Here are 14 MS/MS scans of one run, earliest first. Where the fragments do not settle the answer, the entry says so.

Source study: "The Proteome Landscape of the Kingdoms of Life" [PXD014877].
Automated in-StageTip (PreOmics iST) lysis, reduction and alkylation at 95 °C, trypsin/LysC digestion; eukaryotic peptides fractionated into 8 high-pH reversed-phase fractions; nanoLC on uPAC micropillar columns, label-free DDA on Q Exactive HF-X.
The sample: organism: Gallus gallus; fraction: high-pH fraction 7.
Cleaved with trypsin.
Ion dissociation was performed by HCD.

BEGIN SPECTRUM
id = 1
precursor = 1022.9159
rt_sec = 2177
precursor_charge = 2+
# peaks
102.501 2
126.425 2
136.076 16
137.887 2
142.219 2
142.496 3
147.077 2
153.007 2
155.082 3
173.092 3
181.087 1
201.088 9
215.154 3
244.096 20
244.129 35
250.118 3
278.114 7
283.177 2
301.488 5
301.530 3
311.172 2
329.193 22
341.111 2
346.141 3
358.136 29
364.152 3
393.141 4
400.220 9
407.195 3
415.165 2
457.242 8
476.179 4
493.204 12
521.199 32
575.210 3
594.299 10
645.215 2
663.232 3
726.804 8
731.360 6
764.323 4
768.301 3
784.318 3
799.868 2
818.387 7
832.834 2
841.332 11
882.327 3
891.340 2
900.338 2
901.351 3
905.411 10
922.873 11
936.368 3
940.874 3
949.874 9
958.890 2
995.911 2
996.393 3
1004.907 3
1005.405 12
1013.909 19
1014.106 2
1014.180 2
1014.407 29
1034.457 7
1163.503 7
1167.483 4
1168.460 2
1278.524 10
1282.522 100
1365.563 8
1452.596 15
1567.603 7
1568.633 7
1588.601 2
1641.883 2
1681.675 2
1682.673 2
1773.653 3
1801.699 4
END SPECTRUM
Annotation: 136.076 immonium Y; 147.077 y_1; 155.082 int GP; 173.092 a_2; 201.088 b_2; 250.118 int YN-CO; 278.114 int YN; 311.172 int GPGV; 346.141 b_3-H2O; 364.152 b_3; 393.141 int YND; 400.220 y_4; 457.242 y_5; 575.210 b_5-H2O; 594.299 y_6; 663.232 b_6-NH3; 726.804 y_14²⁺; 731.360 y_7; 784.318 y_15²⁺; 818.387 y_8; 832.834 y_16-NH3²⁺; 841.332 y_16²⁺; 882.327 b_8; 891.340 b_17-H2O²⁺; 900.338 b_17²⁺; 905.411 y_9; 922.873 y_17²⁺; 940.874 b_18-H2O²⁺; 949.874 b_18²⁺; 1013.909 p-H2O²⁺; 1014.407 p-NH3²⁺; 1034.457 y_10; 1163.503 y_11; 1278.524 y_12; 1365.563 y_13; 1452.596 y_14; 1567.603 y_15; 1588.601 b_14; 1681.675 y_16; 1682.673 y_16 13C
Best hit: EAYNDSSDEESSHHGPGVQ (0.90)

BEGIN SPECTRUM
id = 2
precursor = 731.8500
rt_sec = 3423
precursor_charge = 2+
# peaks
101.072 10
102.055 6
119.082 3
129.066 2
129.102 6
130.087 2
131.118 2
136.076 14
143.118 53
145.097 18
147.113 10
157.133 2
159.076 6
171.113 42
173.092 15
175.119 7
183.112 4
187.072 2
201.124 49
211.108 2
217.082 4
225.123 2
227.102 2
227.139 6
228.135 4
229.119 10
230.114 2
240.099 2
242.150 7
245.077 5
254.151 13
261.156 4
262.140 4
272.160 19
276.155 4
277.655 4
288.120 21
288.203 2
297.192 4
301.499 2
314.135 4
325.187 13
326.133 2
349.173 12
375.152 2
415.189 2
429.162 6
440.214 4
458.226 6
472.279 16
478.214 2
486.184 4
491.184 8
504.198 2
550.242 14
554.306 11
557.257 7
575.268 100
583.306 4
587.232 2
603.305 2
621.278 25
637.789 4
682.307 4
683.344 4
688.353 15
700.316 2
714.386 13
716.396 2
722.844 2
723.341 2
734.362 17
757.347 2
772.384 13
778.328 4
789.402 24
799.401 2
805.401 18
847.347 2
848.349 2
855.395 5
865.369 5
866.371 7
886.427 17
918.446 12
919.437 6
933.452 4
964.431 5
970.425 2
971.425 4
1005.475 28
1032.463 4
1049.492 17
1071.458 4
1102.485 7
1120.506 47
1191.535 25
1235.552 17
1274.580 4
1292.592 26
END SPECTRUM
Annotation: 102.055 immonium E; 129.102 y_1-H2O; 130.087 y_1-NH3; 143.118 a_2; 145.097 int TA-CO; 147.113 y_1; 159.076 int AD-CO; 171.113 b_2; 173.092 int TA; 183.112 int VT-H2O; 187.072 int AD; 201.124 int VT; 217.082 int SE; 227.102 int PE; 254.151 b_3-H2O; 262.140 y_2; 272.160 b_3; 288.120 int TAD; 314.135 int PES; 325.187 b_4-H2O; 349.173 y_3; 375.152 int TADS; 429.162 int PESD; 440.214 b_5-H2O; 458.226 b_5; 478.214 y_4; 557.257 y_5-H2O; 575.268 y_5; 637.789 y_12-H2O²⁺; 688.353 y_6; 722.844 p-H2O²⁺; 723.341 p-NH3²⁺; 789.402 y_7; 918.446 y_8; 1005.475 y_9; 1102.485 y_10-H2O; 1120.506 y_10; 1191.535 y_11; 1274.580 y_12-H2O; 1292.592 y_12
Best hit: AVTADSETLPESDK (0.99)

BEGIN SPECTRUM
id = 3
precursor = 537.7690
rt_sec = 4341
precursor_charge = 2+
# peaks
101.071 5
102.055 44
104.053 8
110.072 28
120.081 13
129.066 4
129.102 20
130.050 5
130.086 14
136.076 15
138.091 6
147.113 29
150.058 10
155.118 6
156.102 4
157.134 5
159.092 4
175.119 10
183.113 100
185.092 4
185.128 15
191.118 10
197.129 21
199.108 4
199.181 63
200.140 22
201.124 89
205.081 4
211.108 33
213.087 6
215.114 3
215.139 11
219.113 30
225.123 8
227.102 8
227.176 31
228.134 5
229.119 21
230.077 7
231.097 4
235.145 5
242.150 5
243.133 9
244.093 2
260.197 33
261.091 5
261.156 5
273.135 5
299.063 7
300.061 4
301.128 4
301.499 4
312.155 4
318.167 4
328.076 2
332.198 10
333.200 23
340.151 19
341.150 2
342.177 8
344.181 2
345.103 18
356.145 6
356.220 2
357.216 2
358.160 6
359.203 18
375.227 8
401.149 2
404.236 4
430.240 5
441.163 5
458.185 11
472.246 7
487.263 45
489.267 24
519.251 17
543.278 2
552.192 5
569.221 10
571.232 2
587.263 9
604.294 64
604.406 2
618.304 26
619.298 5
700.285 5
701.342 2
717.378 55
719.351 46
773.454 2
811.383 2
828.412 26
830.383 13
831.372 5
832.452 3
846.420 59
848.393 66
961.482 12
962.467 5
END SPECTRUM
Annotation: 102.055 a_1; 129.102 y_1-H2O; 130.086 y_1-NH3; 147.113 y_1; 201.124 a_2; 211.108 b_2-H2O; 229.119 b_2; 260.197 y_2; 340.151 b_3-H2O; 345.103 int DND; 357.216 y_3-H2O; 358.160 b_3; 375.227 y_3; 458.185 int LDND; 472.246 y_4-NH3; 489.267 y_4; 587.263 y_5-NH3; 604.294 y_5; 717.378 y_6; 828.412 y_7-H2O; 846.420 y_7
Best hit: EVELDNDLK (0.99)

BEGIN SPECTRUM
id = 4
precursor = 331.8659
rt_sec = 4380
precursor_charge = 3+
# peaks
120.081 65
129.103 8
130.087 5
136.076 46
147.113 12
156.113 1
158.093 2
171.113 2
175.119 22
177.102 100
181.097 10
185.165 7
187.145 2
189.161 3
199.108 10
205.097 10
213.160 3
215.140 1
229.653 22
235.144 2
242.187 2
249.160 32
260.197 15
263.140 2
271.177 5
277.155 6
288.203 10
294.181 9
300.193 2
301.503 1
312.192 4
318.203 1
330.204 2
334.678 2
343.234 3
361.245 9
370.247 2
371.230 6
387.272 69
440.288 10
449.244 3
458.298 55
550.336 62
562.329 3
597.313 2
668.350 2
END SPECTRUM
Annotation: 158.093 y_1-NH3; 175.119 y_1; 185.165 a_2; 213.160 b_2; 334.678 y_5²⁺; 597.313 y_4; 668.350 y_5
Best hit: VLLALH[Carbamidomethyl]DR (0.35); else none of these (0.65)

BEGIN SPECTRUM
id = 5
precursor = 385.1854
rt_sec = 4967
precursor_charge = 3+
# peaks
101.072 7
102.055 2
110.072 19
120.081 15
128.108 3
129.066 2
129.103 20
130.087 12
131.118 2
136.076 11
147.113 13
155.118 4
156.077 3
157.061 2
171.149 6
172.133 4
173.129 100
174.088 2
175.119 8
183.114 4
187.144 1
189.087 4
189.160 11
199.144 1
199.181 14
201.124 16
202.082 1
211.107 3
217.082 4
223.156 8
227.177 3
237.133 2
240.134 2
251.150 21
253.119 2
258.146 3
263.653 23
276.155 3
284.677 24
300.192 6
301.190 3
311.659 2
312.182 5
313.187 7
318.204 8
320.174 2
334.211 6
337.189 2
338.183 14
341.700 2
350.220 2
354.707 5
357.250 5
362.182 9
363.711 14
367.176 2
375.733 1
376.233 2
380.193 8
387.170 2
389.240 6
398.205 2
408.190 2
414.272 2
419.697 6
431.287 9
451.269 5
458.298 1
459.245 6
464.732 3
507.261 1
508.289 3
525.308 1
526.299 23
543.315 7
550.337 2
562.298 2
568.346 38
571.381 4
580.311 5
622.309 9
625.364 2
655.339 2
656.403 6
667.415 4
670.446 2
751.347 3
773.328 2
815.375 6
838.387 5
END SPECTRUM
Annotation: 102.055 immonium E; 110.072 immonium H; 120.081 immonium F; 136.076 immonium Y; 174.088 a_2; 175.119 y_1; 202.082 b_2; 311.659 y_4²⁺; 312.182 y_2; 367.176 y_5-H2O²⁺; 419.697 y_6²⁺; 459.245 y_3; 622.309 y_4; 751.347 y_5; 838.387 y_6
Best hit: NSLSEYFHR at M+1 (0.90)

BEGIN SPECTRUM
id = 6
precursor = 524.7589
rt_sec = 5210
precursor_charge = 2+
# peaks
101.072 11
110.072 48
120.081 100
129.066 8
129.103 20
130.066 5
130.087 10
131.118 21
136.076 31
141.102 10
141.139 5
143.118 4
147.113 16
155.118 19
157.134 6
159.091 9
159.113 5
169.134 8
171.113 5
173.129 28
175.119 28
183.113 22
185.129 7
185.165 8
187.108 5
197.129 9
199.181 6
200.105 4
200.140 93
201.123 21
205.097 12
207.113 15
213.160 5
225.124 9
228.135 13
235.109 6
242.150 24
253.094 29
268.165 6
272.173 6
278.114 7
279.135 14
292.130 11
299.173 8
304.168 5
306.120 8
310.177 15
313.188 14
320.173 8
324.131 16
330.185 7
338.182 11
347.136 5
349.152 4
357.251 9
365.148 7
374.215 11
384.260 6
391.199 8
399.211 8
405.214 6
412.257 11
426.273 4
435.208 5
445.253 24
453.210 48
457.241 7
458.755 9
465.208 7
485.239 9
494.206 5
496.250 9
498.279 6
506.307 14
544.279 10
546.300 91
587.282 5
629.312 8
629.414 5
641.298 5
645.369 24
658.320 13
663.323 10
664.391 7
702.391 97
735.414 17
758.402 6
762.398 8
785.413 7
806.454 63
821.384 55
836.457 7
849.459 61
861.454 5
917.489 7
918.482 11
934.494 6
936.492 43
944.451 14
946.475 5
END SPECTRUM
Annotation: 120.081 immonium F; 129.103 y_1-H2O; 130.087 y_1-NH3; 136.076 immonium Y; 147.113 y_1; 200.140 a_2; 228.135 b_2; 310.177 y_2; 347.136 int YNS-H2O; 349.152 int NSF; 365.148 int YNS; 391.199 b_3; 457.241 y_3; 544.279 y_4; 641.298 y_5-NH3; 658.320 y_5; 821.384 y_6
Best hit: NIYNSFYK (0.90)

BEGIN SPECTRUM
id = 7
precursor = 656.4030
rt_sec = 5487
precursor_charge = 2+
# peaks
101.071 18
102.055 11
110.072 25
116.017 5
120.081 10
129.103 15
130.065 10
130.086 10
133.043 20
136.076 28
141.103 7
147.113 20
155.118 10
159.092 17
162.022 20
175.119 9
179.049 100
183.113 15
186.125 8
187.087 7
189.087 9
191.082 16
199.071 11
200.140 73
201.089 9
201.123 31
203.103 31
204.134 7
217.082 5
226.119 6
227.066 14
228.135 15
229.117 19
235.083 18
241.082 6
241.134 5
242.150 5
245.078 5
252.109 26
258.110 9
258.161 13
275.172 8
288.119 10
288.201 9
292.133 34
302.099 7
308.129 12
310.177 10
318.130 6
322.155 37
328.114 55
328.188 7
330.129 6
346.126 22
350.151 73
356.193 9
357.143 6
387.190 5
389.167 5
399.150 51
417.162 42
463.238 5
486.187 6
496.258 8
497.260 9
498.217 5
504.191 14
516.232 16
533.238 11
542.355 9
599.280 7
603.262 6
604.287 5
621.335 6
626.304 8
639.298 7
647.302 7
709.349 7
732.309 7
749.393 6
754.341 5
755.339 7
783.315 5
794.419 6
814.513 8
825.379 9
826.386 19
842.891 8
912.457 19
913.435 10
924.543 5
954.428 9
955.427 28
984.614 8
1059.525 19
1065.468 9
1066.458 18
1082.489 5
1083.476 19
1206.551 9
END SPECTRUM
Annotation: 101.071 immonium Q; 102.055 immonium E; 129.103 y_1-H2O; 130.086 y_1-NH3; 147.113 y_1; 186.125 y_2-H2O; 201.123 a_2; 204.134 y_2; 229.117 b_2; 275.172 y_3; 310.177 b_3-H2O; 328.188 b_3; 542.355 y_10²⁺; 814.513 y_7; 924.543 b_8; 984.614 y_9
Best hit: VEVAVK[Carbamidomethyl]QIIAGK (0.40); else none of these (0.60)

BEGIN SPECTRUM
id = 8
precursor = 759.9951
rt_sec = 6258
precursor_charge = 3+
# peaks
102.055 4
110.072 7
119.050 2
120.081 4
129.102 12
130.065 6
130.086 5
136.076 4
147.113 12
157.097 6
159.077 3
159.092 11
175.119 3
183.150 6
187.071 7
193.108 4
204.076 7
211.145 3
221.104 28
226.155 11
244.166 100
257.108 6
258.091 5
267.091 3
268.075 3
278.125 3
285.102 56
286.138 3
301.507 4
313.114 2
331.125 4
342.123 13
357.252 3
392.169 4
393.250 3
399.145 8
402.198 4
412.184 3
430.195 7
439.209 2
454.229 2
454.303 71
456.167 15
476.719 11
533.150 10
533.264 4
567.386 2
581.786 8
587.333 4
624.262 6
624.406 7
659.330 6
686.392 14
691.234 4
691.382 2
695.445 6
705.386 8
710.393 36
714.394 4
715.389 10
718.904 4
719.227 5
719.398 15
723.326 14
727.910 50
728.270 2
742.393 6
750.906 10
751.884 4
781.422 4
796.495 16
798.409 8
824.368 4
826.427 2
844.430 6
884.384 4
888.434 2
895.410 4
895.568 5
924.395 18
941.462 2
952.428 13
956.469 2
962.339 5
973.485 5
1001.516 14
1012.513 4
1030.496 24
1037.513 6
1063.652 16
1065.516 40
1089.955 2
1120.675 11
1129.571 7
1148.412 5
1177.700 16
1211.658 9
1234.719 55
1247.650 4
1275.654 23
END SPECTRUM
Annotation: 102.055 immonium E; 110.072 immonium H; 120.081 immonium F; 129.102 a_2; 130.086 y_1-NH3; 147.113 y_1; 157.097 b_2; 159.092 immonium W; 393.250 y_3; 402.198 a_5; 412.184 b_5-H2O; 430.195 b_5; 587.333 y_5; 715.389 y_7; 826.427 y_8-H2O; 844.430 y_8; 924.395 y_16²⁺; 962.339 b_9; 973.485 y_9; 1030.496 y_10; 1129.571 y_11; 1148.412 b_10
Best hit: VGSGEPC[Carbamidomethyl]C[Carbamidomethyl]DWVGEEGAGHFVK at M+1 (0.90)

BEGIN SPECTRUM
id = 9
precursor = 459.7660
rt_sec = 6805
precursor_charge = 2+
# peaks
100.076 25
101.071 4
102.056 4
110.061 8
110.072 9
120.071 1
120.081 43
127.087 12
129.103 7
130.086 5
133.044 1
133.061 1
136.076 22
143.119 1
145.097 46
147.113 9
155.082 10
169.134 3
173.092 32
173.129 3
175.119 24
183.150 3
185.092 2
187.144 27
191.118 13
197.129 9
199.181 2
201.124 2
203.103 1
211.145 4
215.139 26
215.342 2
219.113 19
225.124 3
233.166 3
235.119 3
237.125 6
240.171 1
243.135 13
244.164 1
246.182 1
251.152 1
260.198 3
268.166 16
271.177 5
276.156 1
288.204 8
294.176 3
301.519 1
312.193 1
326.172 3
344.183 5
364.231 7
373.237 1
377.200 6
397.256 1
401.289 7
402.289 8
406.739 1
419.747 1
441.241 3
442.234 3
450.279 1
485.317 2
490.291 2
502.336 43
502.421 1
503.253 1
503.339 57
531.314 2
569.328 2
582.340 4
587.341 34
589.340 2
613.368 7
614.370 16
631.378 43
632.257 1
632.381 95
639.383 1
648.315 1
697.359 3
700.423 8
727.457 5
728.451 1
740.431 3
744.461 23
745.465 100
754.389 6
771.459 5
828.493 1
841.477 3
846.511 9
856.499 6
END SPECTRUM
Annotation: 102.056 immonium E; 120.081 immonium F; 129.103 y_1-H2O; 130.086 y_1-NH3; 147.113 y_1; 191.118 a_2; 219.113 b_2; 276.156 y_2; 294.176 y_5²⁺; 377.200 y_3; 490.291 y_4; 569.328 y_5-H2O; 587.341 y_5; 700.423 y_6; 771.459 y_7
Best hit: FAIPLTEK (0.95)

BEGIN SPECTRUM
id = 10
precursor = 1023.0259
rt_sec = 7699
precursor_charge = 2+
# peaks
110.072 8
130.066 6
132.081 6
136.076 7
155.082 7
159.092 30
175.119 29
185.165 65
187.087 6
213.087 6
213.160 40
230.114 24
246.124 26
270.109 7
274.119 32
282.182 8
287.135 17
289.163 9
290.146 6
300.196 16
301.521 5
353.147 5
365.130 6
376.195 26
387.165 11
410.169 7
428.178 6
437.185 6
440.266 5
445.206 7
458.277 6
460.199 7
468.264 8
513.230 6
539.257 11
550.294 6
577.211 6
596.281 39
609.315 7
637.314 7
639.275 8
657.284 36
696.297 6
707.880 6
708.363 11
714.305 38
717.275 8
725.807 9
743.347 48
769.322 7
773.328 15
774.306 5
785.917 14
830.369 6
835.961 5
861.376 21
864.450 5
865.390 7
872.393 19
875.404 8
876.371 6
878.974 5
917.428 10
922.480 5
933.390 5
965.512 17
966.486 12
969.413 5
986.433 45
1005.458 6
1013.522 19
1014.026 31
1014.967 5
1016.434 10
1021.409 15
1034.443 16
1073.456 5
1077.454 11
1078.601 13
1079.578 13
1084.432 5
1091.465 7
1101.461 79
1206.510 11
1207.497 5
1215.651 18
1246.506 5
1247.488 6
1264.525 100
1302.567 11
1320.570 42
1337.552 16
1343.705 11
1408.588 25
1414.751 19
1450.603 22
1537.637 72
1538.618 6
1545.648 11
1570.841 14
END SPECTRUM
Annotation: 110.072 immonium H; 175.119 y_1; 270.109 b_3-H2O; 290.146 y_2; 513.230 b_6-H2O; 550.294 y_4; 707.880 y_12²⁺; 785.917 y_14²⁺; 864.450 y_7; 878.974 y_16²⁺; 922.480 y_17²⁺; 965.512 y_8; 1013.522 p-H2O²⁺; 1014.026 p-NH3²⁺; 1078.601 y_9; 1215.651 y_10; 1343.705 y_11; 1414.751 y_12; 1570.841 y_14
Best hit: EASSVGVAQHLTNTVFIDR at M+1 (0.99)

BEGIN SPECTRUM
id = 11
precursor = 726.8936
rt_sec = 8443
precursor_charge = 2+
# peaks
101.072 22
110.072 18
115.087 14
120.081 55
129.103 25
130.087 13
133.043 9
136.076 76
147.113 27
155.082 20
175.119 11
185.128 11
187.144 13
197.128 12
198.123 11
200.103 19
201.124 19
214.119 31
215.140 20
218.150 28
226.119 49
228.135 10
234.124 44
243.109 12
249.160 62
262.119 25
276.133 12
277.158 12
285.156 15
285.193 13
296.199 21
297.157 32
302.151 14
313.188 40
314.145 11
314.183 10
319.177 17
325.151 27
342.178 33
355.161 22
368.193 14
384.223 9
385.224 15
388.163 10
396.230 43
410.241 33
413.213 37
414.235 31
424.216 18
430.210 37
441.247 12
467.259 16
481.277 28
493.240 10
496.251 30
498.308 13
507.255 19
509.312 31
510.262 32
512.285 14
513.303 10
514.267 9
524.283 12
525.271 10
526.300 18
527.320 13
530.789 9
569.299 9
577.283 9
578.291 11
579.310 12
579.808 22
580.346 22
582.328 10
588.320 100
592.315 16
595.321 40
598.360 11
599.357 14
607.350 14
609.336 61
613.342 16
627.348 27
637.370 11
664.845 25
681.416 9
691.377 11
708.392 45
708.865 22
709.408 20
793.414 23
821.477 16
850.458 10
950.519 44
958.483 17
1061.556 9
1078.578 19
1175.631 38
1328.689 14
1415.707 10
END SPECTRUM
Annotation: 101.072 immonium Q; 120.081 immonium F; 129.103 y_1-H2O; 130.087 y_1-NH3; 136.076 immonium Y; 147.113 y_1; 201.124 y_2-NH3; 218.150 y_2; 249.160 a_2; 277.158 b_2; 355.161 int PQE; 530.789 y_9-H2O²⁺; 579.310 y_10-H2O²⁺; 579.808 y_10-NH3²⁺; 588.320 y_10²⁺; 607.350 y_5; 821.477 y_7; 950.519 y_8; 1061.556 y_9-NH3; 1078.578 y_9; 1175.631 y_10
Best hit: LYPQETLFLEAK at M+1 (0.98)

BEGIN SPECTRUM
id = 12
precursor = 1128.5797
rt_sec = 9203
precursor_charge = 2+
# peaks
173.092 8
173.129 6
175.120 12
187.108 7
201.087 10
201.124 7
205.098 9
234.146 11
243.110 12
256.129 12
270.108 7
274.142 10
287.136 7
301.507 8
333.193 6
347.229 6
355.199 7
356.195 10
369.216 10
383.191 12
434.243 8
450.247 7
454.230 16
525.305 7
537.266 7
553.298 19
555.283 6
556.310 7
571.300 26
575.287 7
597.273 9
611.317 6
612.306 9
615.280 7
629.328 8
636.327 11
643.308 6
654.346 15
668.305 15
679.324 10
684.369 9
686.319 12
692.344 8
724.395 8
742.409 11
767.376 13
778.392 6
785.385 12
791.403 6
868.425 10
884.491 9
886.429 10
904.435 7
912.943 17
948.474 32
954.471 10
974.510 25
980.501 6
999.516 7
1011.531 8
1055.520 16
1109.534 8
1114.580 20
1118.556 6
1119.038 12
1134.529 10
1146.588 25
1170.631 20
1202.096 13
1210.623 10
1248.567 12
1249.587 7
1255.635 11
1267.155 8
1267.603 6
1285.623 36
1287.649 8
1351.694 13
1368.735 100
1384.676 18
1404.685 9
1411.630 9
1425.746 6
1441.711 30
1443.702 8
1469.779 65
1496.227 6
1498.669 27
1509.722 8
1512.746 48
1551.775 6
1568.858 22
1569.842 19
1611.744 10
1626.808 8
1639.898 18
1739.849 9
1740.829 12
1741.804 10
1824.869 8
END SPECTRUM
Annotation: 187.108 b_2; 256.129 b_3-H2O; 274.142 b_3; 333.193 y_2; 356.195 int IQN; 369.216 b_4-H2O; 434.243 y_3; 553.298 y_4-H2O; 571.300 y_4; 611.317 b_6-H2O; 612.306 b_6-NH3; 629.328 b_6; 643.308 y_11²⁺; 724.395 b_7-H2O; 742.409 b_7; 884.491 y_7; 999.516 y_8; 1118.556 p-H2O²⁺; 1255.635 b_13; 1267.603 y_11-H2O; 1285.623 y_11; 1384.676 y_12; 1441.711 y_13; 1512.746 y_14; 1739.849 y_16
Best hit: SVSIQNIAGVGNDDSLIHTWK at M+2 (0.99)

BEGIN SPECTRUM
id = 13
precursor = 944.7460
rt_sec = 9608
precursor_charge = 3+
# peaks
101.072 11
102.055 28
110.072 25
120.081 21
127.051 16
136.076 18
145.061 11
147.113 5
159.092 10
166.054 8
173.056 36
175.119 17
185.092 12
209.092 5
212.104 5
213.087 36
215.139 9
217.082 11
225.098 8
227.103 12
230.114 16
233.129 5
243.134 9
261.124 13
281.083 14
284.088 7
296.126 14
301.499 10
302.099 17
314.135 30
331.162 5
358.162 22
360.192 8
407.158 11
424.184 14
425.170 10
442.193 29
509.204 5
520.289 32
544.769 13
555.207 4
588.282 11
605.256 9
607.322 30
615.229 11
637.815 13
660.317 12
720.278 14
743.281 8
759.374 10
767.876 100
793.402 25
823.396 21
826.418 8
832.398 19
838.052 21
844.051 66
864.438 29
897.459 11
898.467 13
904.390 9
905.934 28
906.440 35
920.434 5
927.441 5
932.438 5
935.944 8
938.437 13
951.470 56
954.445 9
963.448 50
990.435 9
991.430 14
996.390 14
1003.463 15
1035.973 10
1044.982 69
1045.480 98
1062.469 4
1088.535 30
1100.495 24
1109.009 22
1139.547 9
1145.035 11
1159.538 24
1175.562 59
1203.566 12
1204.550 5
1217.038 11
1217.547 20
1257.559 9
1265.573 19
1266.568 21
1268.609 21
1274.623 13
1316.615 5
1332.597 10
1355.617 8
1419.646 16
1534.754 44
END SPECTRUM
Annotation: 101.072 immonium Q; 102.055 immonium E; 110.072 immonium H; 120.081 immonium F; 136.076 immonium Y; 145.061 a_2; 159.092 immonium W; 173.056 b_2; 175.119 y_1; 185.092 int SP; 209.092 int EP-H2O; 212.104 int TQ-H2O; 213.087 int PD; 217.082 int DT; 225.098 int SH; 227.103 int EP; 230.114 int TQ; 233.129 int PY-CO; 261.124 int PY; 284.088 b_3-H2O; 296.126 int PDT-H2O; 302.099 b_3; 314.135 int PDT; 360.192 int PYV; 407.158 int QYD; 442.193 int PDTQ; 520.289 y_4; 544.769 y_9²⁺; 555.207 int YDFE; 588.282 y_10²⁺; 605.256 int PDTQY; 607.322 y_5; 615.229 b_6; 637.815 y_11²⁺; 743.281 b_7; 767.876 y_13²⁺; 793.402 y_6; 823.396 y_14-H2O²⁺; 832.398 y_14²⁺; 844.051 y_21³⁺; 864.438 y_7; 905.934 y_15²⁺; 906.440 y_15²⁺ 13C; 951.470 y_8; 954.445 y_16-H2O²⁺; 963.448 y_16²⁺; 1035.973 y_17-H2O²⁺; 1044.982 y_17²⁺; 1045.480 y_17²⁺ 13C; 1088.535 y_9; 1100.495 y_18-NH3²⁺; 1109.009 y_18²⁺; 1159.538 y_19²⁺; 1175.562 y_10; 1217.038 y_20²⁺; 1217.547 y_20²⁺ 13C; 1265.573 y_21²⁺; 1274.623 y_11; 1534.754 y_13
Best hit: GDEPDTQYDFEPYVSHSAWSPFTR at M+1 (0.99)

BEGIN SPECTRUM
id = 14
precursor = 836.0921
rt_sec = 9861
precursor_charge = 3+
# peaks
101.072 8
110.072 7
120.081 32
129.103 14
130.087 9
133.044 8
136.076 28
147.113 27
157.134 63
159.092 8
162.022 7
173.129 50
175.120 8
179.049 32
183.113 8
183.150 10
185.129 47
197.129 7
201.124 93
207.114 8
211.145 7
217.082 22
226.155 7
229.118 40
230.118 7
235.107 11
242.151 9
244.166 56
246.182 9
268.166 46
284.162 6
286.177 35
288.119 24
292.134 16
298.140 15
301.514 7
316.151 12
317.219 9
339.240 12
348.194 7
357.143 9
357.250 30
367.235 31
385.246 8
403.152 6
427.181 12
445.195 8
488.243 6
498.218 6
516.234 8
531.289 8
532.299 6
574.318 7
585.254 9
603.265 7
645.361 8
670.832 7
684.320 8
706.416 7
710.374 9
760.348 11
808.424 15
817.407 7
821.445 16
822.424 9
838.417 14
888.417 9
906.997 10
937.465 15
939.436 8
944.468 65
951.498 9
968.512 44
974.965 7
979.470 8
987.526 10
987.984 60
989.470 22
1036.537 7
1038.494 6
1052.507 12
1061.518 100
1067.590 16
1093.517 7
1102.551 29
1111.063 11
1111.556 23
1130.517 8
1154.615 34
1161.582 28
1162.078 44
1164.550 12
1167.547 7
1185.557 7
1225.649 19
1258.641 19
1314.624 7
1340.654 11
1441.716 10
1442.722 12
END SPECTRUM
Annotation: 101.072 immonium Q; 110.072 immonium H; 120.081 immonium F; 129.103 y_1-H2O; 130.087 y_1-NH3; 136.076 immonium Y; 147.113 y_1; 157.134 a_2; 173.129 int TV-CO; 183.113 int TV-H2O; 185.129 b_2; 201.124 int TV; 207.114 int FS-CO; 229.118 int VE; 235.107 int FS; 246.182 y_2; 268.166 b_3-H2O; 286.177 b_3; 317.219 y_3; 348.194 int TVF; 357.143 int SPDG; 357.250 a_4; 367.235 b_4-H2O; 385.246 b_4; 574.318 y_5; 645.361 y_6; 808.424 y_7; 937.465 y_8; 944.468 y_16²⁺; 979.470 y_17-NH3²⁺; 987.984 y_17²⁺; 1036.537 y_9; 1052.507 y_18-H2O²⁺; 1061.518 y_18²⁺; 1111.063 y_19²⁺; 1111.556 y_19²⁺ 13C; 1161.582 y_20²⁺; 1162.078 y_20²⁺ 13C
Best hit: AITVFSPDGH[Carbamidomethyl]LFQVEYAQEAVK (0.65); else none of these (0.35)